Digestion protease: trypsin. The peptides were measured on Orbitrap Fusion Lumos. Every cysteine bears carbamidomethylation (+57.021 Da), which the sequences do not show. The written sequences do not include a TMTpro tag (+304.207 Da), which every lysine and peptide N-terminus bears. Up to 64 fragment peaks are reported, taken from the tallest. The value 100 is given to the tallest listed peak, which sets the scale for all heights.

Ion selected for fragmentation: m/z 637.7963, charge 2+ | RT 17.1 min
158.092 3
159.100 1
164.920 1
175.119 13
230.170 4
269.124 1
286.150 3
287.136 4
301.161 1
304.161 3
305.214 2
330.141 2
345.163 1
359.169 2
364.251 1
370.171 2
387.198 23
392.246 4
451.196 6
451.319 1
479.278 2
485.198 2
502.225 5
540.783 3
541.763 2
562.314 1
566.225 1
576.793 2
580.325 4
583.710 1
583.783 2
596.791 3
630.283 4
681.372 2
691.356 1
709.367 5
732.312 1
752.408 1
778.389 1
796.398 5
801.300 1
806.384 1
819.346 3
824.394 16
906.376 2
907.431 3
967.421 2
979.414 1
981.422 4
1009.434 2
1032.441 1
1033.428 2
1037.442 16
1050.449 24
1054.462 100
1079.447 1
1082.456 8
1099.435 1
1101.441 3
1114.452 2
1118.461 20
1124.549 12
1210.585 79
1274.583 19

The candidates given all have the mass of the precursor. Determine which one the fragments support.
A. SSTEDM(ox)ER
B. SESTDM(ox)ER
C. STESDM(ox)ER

Answer: A
b and y ions matched: 9 for A, 7 for B and 7 for C.

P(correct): 0.99
Explained peaks:
mz,ion
387.198,y3-CH4SO
1274.583,prec
824.394,b5
175.119,y1
1082.456,b7-H2O
451.196,y3
502.225,y4-CH4SO
709.367,b4
796.398,a5
392.246,b1
287.136,y2-NH3
580.325,b3
304.161,y2
907.431,b6-CH4SO
158.092,y1-NH3
819.346,y7-CH4SO
286.150,y2-H2O
305.214,intact tag
479.278,b2
681.372,a4
732.312,y6-CH4SO
806.384,b5-H2O
562.314,b3-H2O
364.251,a1
691.356,b4-H2O
566.225,y4